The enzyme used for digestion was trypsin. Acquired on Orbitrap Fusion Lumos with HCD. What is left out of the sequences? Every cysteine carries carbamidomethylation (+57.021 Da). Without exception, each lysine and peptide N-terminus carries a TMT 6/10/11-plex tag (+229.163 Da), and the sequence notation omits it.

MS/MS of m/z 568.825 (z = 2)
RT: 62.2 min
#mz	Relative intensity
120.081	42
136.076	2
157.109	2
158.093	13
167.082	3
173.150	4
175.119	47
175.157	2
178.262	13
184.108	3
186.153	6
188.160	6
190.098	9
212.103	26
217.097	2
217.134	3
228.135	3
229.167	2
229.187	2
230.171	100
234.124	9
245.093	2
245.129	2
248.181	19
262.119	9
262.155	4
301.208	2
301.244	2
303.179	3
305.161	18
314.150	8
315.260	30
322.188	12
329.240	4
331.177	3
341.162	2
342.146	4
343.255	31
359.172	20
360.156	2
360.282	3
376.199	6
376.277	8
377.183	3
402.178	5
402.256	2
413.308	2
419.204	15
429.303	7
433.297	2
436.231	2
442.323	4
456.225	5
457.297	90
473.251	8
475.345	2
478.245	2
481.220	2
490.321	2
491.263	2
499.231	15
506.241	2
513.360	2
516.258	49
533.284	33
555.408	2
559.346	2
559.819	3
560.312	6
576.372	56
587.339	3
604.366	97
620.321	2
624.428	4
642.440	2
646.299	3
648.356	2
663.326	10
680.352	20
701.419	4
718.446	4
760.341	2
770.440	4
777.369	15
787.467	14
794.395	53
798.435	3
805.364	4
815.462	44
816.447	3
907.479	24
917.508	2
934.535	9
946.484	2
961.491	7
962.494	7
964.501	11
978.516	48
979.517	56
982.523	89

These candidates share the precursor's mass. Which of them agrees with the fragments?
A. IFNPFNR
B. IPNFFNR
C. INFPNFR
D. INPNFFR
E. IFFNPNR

C
The b and y ions that match come to 8 for A, 5 for B, 11 for C, 7 for D and 4 for E.

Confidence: 99%
Ions assigned: 120.081 -> imm(F); 157.109 -> y1-H2O; 158.093 -> y1-NH3; 175.119 -> y1; 184.108 -> int(PN-CO); 212.103 -> int(PN); 217.134 -> int(FP-CO); 230.171 -> whole tag; 234.124 -> int(NF-CO); 245.129 -> int(FP); 262.119 -> int(NF); 305.161 -> y2-NH3; 315.260 -> a1; 322.188 -> y2; 343.255 -> b1; 359.172 -> int(NFP); 419.204 -> y3-NH3; 429.303 -> a2; 436.231 -> y3; 457.297 -> b2; 506.241 -> int(FPNF); 516.258 -> y4-NH3; 533.284 -> y4; 559.819 -> p-H2O++; 560.312 -> p-NH3++; 576.372 -> a3; 587.339 -> b3-NH3; 604.366 -> b3; 663.326 -> y5-NH3; 680.352 -> y5; 701.419 -> b4; 777.369 -> y6-NH3; 787.467 -> a5; 794.395 -> y6; 798.435 -> b5-NH3; 815.462 -> b5